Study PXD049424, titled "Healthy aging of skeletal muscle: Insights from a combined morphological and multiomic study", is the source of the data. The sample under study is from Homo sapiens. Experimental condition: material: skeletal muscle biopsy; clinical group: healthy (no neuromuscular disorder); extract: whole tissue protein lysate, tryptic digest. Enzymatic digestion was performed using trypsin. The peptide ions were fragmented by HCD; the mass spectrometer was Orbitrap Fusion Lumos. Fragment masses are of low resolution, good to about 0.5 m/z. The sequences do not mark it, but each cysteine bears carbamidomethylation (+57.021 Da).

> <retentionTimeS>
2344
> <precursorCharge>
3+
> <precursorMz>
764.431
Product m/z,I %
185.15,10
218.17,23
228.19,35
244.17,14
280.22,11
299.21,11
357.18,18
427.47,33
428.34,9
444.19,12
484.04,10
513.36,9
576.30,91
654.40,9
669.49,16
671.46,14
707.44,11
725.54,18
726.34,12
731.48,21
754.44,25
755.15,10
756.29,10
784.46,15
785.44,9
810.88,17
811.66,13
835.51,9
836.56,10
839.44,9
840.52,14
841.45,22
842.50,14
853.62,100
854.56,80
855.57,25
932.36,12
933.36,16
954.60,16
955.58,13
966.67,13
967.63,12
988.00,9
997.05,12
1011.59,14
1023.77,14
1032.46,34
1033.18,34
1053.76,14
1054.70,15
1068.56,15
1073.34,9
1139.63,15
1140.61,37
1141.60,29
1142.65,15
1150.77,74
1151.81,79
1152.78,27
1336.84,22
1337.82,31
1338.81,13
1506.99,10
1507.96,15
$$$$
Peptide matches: no peptide assigned
Measured neutral mass: 2290.271 Da